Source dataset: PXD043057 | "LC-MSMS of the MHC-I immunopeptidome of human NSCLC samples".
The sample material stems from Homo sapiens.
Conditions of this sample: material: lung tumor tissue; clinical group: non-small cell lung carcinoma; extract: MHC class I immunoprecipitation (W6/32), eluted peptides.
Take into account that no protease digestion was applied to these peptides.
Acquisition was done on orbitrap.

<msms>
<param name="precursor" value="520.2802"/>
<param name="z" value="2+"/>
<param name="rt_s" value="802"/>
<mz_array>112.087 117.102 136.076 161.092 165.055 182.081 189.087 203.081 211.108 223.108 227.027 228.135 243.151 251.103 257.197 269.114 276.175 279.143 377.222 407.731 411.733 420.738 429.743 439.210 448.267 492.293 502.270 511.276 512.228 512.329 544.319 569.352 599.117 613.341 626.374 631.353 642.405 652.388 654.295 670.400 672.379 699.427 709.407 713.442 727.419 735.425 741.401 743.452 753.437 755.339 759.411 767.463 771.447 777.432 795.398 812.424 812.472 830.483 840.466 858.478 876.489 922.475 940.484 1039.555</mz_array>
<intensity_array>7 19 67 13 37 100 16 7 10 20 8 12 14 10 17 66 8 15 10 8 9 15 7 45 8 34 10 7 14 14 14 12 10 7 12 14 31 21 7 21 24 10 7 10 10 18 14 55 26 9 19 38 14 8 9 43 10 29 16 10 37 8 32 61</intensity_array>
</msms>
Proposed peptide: VQRKGTTSY
Confidence: 99%
Chemical formula: C44H74N14O15
Share of listed intensity explained: 58%
Cleavages seen: 7 of 8
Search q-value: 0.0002
Order not shown by the fragments: R3-K4
Explained peaks: 182.081 y1; 269.114 y2; 812.424 y7; 940.484 y8; 228.135 b2; 512.329 b4; 569.352 b5; 670.400 b6; 771.447 b7; 858.478 b8; 429.743 b8^2+; 251.103 y2-H2O; 795.398 y7-NH3; 922.475 y8-H2O; 211.108 b2-NH3; 276.175 b5-H2O^2+; 652.388 b6-H2O; 753.437 b7-H2O; 377.222 b7-H2O^2+; 840.466 b8-H2O; 420.738 b8-H2O^2+; 642.405 a6; 743.452 a7; 830.483 a8; 511.276 p-H2O^2+; 1039.555 p; 161.092 internal-TS-CO; 189.087 internal-TS; 112.087 immonium R-NH3; 136.076 immonium Y